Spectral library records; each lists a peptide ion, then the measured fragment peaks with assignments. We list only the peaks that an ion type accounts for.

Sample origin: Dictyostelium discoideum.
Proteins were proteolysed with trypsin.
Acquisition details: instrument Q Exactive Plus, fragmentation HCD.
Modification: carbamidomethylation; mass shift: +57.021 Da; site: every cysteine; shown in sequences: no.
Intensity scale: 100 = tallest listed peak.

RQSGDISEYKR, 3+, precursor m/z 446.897
m_z: 136.076, int: 13, label: immonium Y
m_z: 157.108, int: 6, label: y1-H2O
m_z: 158.092, int: 3, label: y1-NH3
m_z: 175.119, int: 27, label: y1
m_z: 189.087, int: 4, label: internal-SE-CO
m_z: 201.123, int: 2, label: internal-IS
m_z: 206.108, int: 2, label: b4-H2O^2
m_z: 217.081, int: 4, label: internal-SE
m_z: 233.641, int: 5, label: y3^2
m_z: 268.139, int: 1, label: b2-NH3
m_z: 285.166, int: 4, label: b2
m_z: 286.189, int: 3, label: y2-NH3
m_z: 289.157, int: 5, label: y4-H2O^2
m_z: 292.166, int: 2, label: internal-YK
m_z: 303.214, int: 8, label: y2
m_z: 341.680, int: 9, label: y5^2
m_z: 344.202, int: 1, label: a3
m_z: 354.189, int: 1, label: b3-H2O
m_z: 372.198, int: 4, label: b3
m_z: 372.685, int: 2, label: b7^2
m_z: 398.221, int: 11, label: y6^2
m_z: 412.193, int: 2, label: b4-NH3
m_z: 429.223, int: 7, label: b4
m_z: 440.895, int: 2, label: precursor-H2O^3
m_z: 441.224, int: 2, label: precursor-NH3^3
m_z: 449.250, int: 3, label: y3-NH3
m_z: 466.278, int: 21, label: y3
m_z: 526.241, int: 1, label: b5-H2O
m_z: 527.221, int: 8, label: b5-NH3
m_z: 544.248, int: 100, label: b5
m_z: 577.311, int: 2, label: y4-H2O
m_z: 595.318, int: 18, label: y4
m_z: 657.332, int: 11, label: b6
m_z: 664.334, int: 4, label: y5-H2O
m_z: 682.352, int: 39, label: y5
m_z: 726.357, int: 3, label: b7-H2O
m_z: 744.366, int: 4, label: b7
m_z: 873.412, int: 4, label: b8
Posterior probability: 99%

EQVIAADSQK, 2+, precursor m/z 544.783
m_z: 129.102, int: 65, label: y1-H2O
m_z: 130.086, int: 19, label: y1-NH3
m_z: 147.112, int: 15, label: y1
m_z: 240.098, int: 73, label: b2-H2O
m_z: 258.109, int: 43, label: b2
m_z: 339.167, int: 66, label: b3-H2O
m_z: 357.178, int: 15, label: b3
m_z: 362.205, int: 23, label: y3
m_z: 452.253, int: 14, label: b4-H2O
m_z: 477.231, int: 23, label: y4
m_z: 548.271, int: 44, label: y5
m_z: 619.306, int: 100, label: y6
m_z: 732.389, int: 66, label: y7
m_z: 831.461, int: 48, label: y8
Posterior probability: 99%

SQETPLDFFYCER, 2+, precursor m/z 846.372
m_z: 136.075, int: 19, label: immonium Y
m_z: 158.092, int: 5, label: y1-NH3
m_z: 175.118, int: 26, label: y1
m_z: 183.150, int: 12, label: internal-PL-CO
m_z: 198.087, int: 4, label: b2-H2O
m_z: 199.071, int: 18, label: b2-NH3
m_z: 199.109, int: 6, label: internal-TP
m_z: 211.144, int: 6, label: internal-PL
m_z: 216.098, int: 83, label: b2
m_z: 326.172, int: 9, label: internal-PLD
m_z: 328.115, int: 6, label: b3-NH3
m_z: 345.141, int: 25, label: b3
m_z: 429.163, int: 5, label: b4-NH3
m_z: 446.187, int: 36, label: b4
m_z: 464.195, int: 17, label: y3
m_z: 623.788, int: 6, label: y9^2
m_z: 627.259, int: 20, label: y4
m_z: 656.329, int: 6, label: b6
m_z: 774.331, int: 18, label: y5
m_z: 837.373, int: 19, label: precursor-H2O^2
m_z: 921.396, int: 37, label: y6
m_z: 1036.425, int: 22, label: y7
m_z: 1246.560, int: 100, label: y9
m_z: 1347.604, int: 9, label: y10
m_z: 1476.646, int: 9, label: y11
Posterior probability: 99%

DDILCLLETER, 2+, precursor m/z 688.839
m_z: 133.042, int: 5, label: immonium C(cam)
m_z: 175.119, int: 40, label: y1
m_z: 201.123, int: 7, label: internal-DI-CO
m_z: 203.066, int: 7, label: a2
m_z: 215.139, int: 6, label: internal-LE-CO
m_z: 229.117, int: 4, label: internal-DI
m_z: 231.062, int: 32, label: b2
m_z: 243.134, int: 7, label: internal-LE
m_z: 246.127, int: 8, label: internal-LC-CO
m_z: 274.121, int: 24, label: internal-LC
m_z: 316.150, int: 17, label: a3
m_z: 344.144, int: 63, label: b3
m_z: 387.206, int: 7, label: internal-ILC
m_z: 405.209, int: 39, label: y3
m_z: 457.230, int: 25, label: b4
m_z: 517.279, int: 5, label: y8^2
m_z: 534.254, int: 34, label: y4
m_z: 647.336, int: 43, label: y5
m_z: 730.349, int: 6, label: b6
m_z: 760.419, int: 45, label: y6
m_z: 843.426, int: 7, label: b7
m_z: 920.451, int: 100, label: y7
m_z: 1033.531, int: 48, label: y8
Posterior probability: 99%